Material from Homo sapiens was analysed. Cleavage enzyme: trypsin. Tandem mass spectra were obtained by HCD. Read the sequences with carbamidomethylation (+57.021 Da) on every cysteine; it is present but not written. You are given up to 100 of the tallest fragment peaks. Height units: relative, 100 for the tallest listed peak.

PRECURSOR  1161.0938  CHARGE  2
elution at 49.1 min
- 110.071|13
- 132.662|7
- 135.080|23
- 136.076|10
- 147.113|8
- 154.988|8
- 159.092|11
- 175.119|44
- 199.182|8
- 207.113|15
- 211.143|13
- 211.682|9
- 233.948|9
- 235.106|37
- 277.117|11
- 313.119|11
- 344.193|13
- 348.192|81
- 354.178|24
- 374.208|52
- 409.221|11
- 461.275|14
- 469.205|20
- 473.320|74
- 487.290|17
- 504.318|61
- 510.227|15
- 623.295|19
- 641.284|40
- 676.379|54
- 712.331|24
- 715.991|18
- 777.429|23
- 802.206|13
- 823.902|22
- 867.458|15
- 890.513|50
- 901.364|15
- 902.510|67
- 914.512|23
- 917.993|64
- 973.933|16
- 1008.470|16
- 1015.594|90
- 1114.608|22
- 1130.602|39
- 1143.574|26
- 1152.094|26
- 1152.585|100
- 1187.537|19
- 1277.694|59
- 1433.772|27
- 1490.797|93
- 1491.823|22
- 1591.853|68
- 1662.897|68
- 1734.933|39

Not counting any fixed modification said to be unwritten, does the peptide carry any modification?
No modifications to list.

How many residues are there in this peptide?
24 residues long.

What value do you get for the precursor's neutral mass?
2320.173 Da, i.e. (m/z − 1.00728) × 2.

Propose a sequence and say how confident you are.
GTGGVDTAATGGVFDISNLDRLGK
Probability correct: 0.99

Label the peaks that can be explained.
147.113 -> y(1) | 473.320 -> y(4) | 902.510 -> y(8) | 1015.594 -> y(9) | 1130.602 -> y(10) | 1277.694 -> y(11) | 1433.772 -> y(13) | 1490.797 -> y(14) | 1591.853 -> y(15) | 1662.897 -> y(16) | 867.458 -> y(17)++ | 917.993 -> y(18)++ | 354.178 -> b(5)-H2O | 469.205 -> b(6)-H2O | 641.284 -> b(8)-H2O | 712.331 -> b(9)-H2O | 1152.094 -> prec-H2O++ | 1152.585 -> prec-NH3++

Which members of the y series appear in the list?
y1, y4, y8, y9, y10, y11, y13, y14, y15, y16, y17 and y18.

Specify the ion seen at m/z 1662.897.
At m/z 1662.897: y(16), corresponding to the last 16 residues (ATGGVFDISNLDRLGK), charge 1+.